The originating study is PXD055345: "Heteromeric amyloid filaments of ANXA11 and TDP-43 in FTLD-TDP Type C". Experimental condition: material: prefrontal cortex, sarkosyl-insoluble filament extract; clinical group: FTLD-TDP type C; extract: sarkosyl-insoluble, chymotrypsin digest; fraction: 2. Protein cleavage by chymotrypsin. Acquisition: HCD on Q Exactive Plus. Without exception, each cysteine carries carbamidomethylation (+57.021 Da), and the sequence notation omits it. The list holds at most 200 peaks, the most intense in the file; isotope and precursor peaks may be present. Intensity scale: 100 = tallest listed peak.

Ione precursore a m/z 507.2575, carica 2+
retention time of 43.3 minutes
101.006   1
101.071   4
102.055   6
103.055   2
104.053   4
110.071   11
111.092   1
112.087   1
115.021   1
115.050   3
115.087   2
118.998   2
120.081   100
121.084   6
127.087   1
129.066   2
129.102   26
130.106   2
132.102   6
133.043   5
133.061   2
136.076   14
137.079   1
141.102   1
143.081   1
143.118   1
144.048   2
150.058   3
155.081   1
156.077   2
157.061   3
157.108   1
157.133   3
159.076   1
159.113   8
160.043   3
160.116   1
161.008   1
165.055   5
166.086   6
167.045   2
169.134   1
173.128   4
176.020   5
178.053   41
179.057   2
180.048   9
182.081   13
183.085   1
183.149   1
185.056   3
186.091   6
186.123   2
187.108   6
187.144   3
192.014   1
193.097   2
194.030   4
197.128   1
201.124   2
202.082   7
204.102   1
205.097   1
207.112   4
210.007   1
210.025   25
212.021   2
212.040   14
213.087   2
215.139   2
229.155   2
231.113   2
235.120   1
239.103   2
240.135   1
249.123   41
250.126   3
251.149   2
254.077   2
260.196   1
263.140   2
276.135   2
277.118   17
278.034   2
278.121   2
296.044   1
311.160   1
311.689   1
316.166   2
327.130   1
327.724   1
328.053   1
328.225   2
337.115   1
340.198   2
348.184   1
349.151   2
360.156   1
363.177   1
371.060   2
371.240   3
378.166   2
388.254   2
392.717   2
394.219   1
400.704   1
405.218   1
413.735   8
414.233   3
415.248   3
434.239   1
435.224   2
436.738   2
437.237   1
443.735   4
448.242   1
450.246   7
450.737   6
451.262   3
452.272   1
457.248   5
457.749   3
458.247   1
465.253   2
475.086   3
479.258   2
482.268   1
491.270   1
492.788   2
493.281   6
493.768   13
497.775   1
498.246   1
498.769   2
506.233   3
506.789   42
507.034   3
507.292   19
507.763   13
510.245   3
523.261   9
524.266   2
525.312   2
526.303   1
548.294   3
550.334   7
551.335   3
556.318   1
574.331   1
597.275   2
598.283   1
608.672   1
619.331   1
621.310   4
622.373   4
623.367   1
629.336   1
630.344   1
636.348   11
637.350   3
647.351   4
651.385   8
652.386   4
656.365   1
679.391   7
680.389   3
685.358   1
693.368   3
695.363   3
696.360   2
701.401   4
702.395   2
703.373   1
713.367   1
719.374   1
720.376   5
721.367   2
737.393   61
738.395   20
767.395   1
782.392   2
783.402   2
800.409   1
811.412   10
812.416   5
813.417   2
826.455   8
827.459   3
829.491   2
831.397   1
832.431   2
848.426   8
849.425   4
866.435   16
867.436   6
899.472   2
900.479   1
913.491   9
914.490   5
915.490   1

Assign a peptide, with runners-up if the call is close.
FETLRQGY, 0.99

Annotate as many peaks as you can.
imm Q 101.07 | imm E 102.06 | imm R-NH3 112.09 | imm F 120.08 | imm F+i 121.08 | imm Y 136.08 | imm Y+i 137.08 | y1 182.08 | y1+i 183.09 | internal TL-CO 187.14 | internal TL-H2O 197.13 | internal TL 215.14 | y2 239.10 | a2 249.12 | a2+i 250.13 | b2 277.12 | b2+i 278.12 | y3-H2O 349.15 | b3-H2O 360.16 | internal TLR 371.24 | b3 378.17 | p-H2O^2 498.25 | y4 523.26 | y4+i 524.27 | b5-H2O 629.34 | y5 636.35 | y5+i 637.35 | b5 647.35 | y6 737.39 | y6+i 738.40 | b7 832.43 | y7-H2O 848.43 | y7-H2O+i 849.43 | y7 866.44 | y7+i 867.44
Likely co-fragmented peptide: VSFGPHAGKL [z=2] - y1 132.10 | b2 187.11 | y2 260.20 | y4 388.25 | y5 525.31 | y7 679.39 | y8 826.46 | y9 913.49